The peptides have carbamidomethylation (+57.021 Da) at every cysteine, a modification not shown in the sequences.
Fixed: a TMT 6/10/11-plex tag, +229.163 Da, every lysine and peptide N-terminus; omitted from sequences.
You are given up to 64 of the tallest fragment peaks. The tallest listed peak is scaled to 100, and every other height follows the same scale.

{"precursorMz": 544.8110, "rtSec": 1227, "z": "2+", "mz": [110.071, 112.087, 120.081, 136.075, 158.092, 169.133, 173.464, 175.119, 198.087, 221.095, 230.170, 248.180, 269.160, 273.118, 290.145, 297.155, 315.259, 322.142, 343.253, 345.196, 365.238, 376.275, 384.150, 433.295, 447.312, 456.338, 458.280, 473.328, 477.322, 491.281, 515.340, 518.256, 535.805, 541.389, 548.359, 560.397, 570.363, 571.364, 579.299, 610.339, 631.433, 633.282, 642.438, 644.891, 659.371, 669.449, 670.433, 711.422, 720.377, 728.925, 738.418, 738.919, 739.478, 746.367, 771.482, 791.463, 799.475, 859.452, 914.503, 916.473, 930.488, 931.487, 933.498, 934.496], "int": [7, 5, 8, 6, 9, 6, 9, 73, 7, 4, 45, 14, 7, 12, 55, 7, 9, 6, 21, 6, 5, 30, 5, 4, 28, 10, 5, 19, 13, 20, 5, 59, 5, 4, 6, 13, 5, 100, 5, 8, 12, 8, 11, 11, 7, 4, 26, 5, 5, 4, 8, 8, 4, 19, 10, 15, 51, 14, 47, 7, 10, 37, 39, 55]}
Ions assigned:
- Imm-R-17, 112.087
- y1-17, 158.092
- y1, 175.119
- cleaved tag, 230.170
- y2-17, 273.118
- y2, 290.145
- a1, 315.259
- b1, 343.253
- b2, 456.338
- y4, 518.256
- prec-18^2, 535.805
- b3, 571.364
- y5, 633.282
- y6, 746.367
- a5, 771.482
- b5, 799.475
- b6, 914.503
Peptide: LLDEVDR
Match confidence: probable, 90%
Lower-ranked matches: LLDVEDR - unlikely, 5%
PTMs: only the fixed ones
Formula: C44[13C]4H82N11[15N]O16
Explained intensity: 50%
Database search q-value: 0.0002
Protein: ethanolamine kinase (CTHT_0009900, G0S0G1)
Taxon: Chaetomium thermophilum
Order not fixed by the main ion series: E4-V5

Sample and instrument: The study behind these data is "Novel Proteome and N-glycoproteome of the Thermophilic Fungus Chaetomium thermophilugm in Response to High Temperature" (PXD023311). Sample organism: Thermochaetoides thermophila. Recorded for this sample: strain: CGMCC 3.17990; material: mycelium; medium: CCM medium; time: 3 days growth; temperature: 30, 50 and 55 °C mixed in one TMT set; fraction: 3. Protease: trypsin. Precursors were fragmented using HCD; instrument: Q Exactive Plus.